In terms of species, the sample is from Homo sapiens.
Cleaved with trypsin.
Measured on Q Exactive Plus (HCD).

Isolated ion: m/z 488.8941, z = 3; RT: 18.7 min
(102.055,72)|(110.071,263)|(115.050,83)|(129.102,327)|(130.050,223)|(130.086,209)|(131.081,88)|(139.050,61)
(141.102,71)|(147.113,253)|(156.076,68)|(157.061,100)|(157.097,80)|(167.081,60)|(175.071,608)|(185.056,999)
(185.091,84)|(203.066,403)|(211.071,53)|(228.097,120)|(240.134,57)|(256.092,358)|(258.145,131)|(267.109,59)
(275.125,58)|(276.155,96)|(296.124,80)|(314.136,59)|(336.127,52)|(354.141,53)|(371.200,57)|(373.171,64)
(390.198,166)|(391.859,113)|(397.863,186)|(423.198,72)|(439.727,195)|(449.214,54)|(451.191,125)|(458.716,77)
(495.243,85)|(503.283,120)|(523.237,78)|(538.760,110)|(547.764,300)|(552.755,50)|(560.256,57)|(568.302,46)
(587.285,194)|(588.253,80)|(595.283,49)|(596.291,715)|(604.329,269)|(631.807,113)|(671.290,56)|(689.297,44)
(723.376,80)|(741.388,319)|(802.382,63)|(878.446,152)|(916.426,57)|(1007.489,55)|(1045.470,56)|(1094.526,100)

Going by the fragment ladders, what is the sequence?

The precursor m/z of 488.8941 at charge 3+ translates to a neutral mass of 1463.660 Da.

y ladder, read from the C-terminal end, beginning with water plus a proton (19.018):
y1 147.113: +128.095 = K
y2 276.155: +129.042 = E
y3 390.198: +114.043 = N
y4 503.283: +113.085 = L/I
y5 604.329: +101.046 = T
y6 741.388: +137.059 = H
y7 878.446: +137.058 = H
y8 1007.489: +129.043 = E
y9 1094.526: +87.037 = S
From the end of the y ladder to the whole peptide (MH+): 370.14 = a gap of unknown composition

These steps get as far as <370.14>SEHHTLNEK, leaving the gaps open. Any L could be I.

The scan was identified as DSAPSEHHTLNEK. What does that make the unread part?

370.14 = DSAP (calculated 370.149)
Calculated mass 1463.664 Da; observed 1463.660 Da.

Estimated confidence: 0.99
Marked peaks: E immonium 102.055, H immonium 110.071, y1-H2O 129.102, y1-NH3 130.086, y1 147.113, PS-CO internal 157.097, PS-H2O internal 167.081, a2 175.071, b2-H2O 185.056, PS internal 185.091, b2 203.066, b3-H2O 256.092, y2-H2O 258.145, EH internal 267.109, HH internal 275.125, y2 276.155, PSE-H2O internal 296.124, PSE internal 314.136, SEH-H2O internal 336.127, SEH internal 354.141, y6++ 371.200, y3-NH3 373.171, y3 390.198, y10+++ 397.863, y7++ 439.727, PSEH internal 451.191, y8-H2O++ 495.243, y4 503.283, y9-H2O++ 538.760, y9++ 547.764, y10-H2O++ 587.285, PSEHH internal 588.253, y10++ 596.291, y5 604.329, y11++ 631.807, PSEHHT internal 689.297, y6-H2O 723.376, y6 741.388, y7 878.446, y8 1007.489, y9 1094.526